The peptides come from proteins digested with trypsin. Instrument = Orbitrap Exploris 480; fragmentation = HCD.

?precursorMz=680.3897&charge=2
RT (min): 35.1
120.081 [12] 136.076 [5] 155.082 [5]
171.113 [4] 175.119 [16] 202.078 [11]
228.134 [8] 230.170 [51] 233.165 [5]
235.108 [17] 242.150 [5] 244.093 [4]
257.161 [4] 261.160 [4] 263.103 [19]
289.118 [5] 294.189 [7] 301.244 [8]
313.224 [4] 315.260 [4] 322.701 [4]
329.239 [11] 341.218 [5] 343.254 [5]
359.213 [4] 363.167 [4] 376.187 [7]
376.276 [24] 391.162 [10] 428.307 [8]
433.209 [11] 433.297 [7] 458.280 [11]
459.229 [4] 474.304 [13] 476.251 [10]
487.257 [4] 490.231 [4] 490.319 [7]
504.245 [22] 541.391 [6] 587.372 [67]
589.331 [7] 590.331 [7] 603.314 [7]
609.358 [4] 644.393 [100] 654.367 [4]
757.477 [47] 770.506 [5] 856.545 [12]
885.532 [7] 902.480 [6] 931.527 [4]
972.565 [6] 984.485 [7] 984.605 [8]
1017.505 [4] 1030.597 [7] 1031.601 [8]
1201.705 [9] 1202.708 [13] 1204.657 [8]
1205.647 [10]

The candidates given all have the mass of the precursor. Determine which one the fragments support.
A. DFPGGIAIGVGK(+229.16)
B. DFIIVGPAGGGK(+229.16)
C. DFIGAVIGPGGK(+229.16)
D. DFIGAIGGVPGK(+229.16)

Select C (DFIGAVIGPGGK(+229.16)). b and y ions matched in the spectrum: 3 for A, 6 for B, 13 for C and 8 for D.

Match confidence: 0.90
Peaks accounted for:
- 644.39: y5
- 587.37: y4
- 230.17: tag ion
- 757.48: y6
- 376.28: y1
- 504.25: b5
- 263.10: b2
- 235.11: a2
- 856.55: y7
- 120.08: imm(F)
- 433.21: b4
- 476.25: a5
- 228.13: int(GAV)
- 984.61: y9
- 433.30: y2
- 376.19: b3
- 490.32: y3
- 603.31: b6
- 242.15: int(IGA)
- 341.22: int(IGAV)
- 233.17: int(FI-28)
- 155.08: int(GP)
- 171.11: int(IG)
- 261.16: int(FI)